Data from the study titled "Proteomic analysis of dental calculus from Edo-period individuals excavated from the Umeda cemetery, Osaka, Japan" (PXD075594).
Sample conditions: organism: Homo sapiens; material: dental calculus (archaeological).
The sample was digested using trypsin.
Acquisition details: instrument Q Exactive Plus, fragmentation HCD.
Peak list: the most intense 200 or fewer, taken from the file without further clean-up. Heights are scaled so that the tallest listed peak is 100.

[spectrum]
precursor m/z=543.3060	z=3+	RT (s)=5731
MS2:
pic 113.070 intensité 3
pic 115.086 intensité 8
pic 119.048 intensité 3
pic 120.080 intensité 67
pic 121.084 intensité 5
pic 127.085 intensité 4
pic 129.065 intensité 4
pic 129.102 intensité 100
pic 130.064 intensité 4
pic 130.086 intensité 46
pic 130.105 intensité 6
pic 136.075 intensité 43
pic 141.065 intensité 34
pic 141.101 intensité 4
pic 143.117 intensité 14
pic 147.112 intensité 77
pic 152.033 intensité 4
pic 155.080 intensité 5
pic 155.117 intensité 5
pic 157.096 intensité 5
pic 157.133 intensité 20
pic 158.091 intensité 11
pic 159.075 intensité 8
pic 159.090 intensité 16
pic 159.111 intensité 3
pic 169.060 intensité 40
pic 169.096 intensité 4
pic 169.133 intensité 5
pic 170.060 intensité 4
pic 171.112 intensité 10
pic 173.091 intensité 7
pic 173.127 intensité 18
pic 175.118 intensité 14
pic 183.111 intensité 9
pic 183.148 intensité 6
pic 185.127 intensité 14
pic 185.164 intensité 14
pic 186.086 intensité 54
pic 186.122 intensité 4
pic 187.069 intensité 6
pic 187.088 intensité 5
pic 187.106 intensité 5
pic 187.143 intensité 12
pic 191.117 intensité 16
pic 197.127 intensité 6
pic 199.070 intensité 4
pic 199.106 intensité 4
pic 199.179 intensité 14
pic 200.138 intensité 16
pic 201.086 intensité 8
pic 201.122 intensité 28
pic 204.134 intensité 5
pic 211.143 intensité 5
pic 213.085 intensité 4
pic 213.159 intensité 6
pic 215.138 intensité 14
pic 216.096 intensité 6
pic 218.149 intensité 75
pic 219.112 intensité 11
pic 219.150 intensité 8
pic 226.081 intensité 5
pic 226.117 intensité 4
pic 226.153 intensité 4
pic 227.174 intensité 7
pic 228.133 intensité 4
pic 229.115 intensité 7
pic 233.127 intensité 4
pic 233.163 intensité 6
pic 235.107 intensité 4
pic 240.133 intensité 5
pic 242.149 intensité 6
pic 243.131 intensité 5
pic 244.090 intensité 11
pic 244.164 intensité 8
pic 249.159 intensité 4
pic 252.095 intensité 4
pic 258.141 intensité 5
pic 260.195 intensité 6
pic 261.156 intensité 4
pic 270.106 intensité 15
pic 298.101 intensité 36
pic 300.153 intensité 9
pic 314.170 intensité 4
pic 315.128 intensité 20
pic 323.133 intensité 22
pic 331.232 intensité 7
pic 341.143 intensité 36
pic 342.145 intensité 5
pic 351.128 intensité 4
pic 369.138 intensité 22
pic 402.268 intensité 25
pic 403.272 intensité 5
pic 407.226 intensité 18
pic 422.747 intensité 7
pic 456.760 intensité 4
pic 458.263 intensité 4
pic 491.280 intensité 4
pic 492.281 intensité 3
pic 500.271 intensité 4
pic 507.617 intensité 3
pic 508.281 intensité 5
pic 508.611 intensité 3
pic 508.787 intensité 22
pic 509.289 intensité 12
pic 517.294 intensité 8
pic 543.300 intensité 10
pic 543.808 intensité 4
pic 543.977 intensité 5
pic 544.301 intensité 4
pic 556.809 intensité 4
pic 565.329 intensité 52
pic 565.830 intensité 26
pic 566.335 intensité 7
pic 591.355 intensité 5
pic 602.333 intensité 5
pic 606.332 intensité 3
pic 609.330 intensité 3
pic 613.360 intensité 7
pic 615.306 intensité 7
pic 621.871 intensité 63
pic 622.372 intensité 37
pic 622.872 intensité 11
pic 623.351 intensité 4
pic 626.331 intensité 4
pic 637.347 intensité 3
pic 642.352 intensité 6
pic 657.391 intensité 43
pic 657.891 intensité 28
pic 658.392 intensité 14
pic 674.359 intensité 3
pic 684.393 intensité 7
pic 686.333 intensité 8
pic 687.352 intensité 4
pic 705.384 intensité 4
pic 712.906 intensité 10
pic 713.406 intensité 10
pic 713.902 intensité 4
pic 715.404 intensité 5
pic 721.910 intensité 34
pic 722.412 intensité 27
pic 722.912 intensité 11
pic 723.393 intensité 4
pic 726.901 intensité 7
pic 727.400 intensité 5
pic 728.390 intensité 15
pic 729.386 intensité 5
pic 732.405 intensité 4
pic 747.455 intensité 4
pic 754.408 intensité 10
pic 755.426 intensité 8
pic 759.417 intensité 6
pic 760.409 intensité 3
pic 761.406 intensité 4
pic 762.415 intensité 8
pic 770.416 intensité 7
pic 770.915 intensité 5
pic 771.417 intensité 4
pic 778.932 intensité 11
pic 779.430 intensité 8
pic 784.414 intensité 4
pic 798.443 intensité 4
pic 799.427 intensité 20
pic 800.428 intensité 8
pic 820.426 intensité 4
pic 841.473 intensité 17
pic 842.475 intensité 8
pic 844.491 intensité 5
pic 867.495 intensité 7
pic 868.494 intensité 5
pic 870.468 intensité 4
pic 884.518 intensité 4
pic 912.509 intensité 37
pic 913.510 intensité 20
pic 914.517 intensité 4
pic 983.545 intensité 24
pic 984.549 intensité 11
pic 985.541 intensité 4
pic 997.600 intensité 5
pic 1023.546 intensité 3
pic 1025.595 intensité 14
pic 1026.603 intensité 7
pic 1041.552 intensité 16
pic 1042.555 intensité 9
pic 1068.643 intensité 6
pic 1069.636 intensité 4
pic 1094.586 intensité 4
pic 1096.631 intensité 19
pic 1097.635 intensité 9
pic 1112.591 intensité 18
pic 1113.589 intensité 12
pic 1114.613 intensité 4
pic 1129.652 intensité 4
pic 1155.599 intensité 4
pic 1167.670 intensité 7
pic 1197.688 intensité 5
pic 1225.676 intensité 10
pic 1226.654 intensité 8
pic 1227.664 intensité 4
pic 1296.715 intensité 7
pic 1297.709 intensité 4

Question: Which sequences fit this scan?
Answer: ANEALLTRQ(+0.98)LDAIAK [highly likely]

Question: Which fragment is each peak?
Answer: y1+ +K at 147.11, y2+ +A at 218.15, y3+ +I at 331.23, y4+ +A at 402.27, y5+ +D at 517.29, y7+ +Q(+0.98)L at 759.42, y8++ +R at 458.26, y9++ +T at 508.79, y10+ +L at 1129.65, y10++ at 565.33, y11++ +L at 621.87, y12++ +A at 657.39, y13++ +E at 721.91, y14++ +N at 778.93, b2+ +AN at 186.09, b3+ +E at 315.13, y1-H2O+ at 129.10, y1-NH3+ at 130.09, y2-H2O+ at 200.14, y2-NH3+ at 201.12, y5-NH3+ at 500.27, y13-H2O++ at 712.91, y14-NH3++ at 770.42, b2-NH3+ at 169.06, b3-NH3+ at 298.10, b4-NH3+ at 369.14, b10-NH3+ at 1094.59, a2+ at 158.09, parent+++ at 543.30, AL-CO internal at 157.13, DA-CO internal at 159.08, EA-CO internal at 173.09, AL internal at 185.13, DA internal at 187.07, LT-CO internal at 187.14, LT-H2O internal at 197.13, LL-CO internal at 199.18, EA internal at 201.09, LT internal at 215.14, NE-CO internal at 216.10, NE-H2O internal at 226.08, LL internal at 227.17, LD internal at 229.12, Q(+0.98)L internal at 243.13, NE internal at 244.09, LDA internal at 300.15, EAL internal at 314.17, y1-H2O+ iso1 at 130.11, b2+ iso1 at 187.09, y2+ iso1 at 219.15, y4+ iso1 at 403.27, y9++ iso1 at 509.29, y10++ iso1 at 565.83, y10++ iso2 at 566.34, y11++ iso1 at 622.37, y11++ iso2 at 622.87, y12++ iso1 at 657.89, y12++ iso2 at 658.39, y13-H2O++ iso1 at 713.41, y13-H2O++ iso2 at 713.90, y13++ iso1 at 722.41, y13++ iso2 at 722.91, y14-NH3++ iso1 at 770.92, y14-NH3++ iso2 at 771.42, y14++ iso1 at 779.43

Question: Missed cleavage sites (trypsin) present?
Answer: Cleavage was missed after R8, for a total of 1.

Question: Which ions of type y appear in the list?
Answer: y1, y2, y3, y4, y5, y7, y8, y9, y10, y11, y12, y13 and y14.